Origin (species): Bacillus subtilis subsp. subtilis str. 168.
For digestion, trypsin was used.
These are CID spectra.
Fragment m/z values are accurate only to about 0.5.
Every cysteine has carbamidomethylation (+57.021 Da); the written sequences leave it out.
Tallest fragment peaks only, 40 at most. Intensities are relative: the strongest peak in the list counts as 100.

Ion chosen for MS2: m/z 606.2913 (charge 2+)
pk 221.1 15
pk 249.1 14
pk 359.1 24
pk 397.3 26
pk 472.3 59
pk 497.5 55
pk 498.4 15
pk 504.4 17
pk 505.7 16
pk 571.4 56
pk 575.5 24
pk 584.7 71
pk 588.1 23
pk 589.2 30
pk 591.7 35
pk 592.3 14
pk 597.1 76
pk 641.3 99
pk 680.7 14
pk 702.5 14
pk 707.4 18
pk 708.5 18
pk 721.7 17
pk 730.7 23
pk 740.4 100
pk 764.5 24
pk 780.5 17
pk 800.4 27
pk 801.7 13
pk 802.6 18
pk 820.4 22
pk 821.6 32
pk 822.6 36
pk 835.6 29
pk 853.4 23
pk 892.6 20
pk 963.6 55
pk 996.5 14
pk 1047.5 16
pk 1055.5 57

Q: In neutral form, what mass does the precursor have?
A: 1210.568 Da; that is (m/z − 1.00728) times 2.

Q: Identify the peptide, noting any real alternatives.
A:
* (+43.01)-ISDLVDESYK: 0.90

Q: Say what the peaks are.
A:
- b3, 359.1
- y3, 397.3
- b4, 472.3
- b5, 571.4
- precursor-H2O^2, 597.1
- y5, 641.3
- y6, 740.4
- y7, 853.4
- b9-H2O, 1047.5
- y9, 1055.5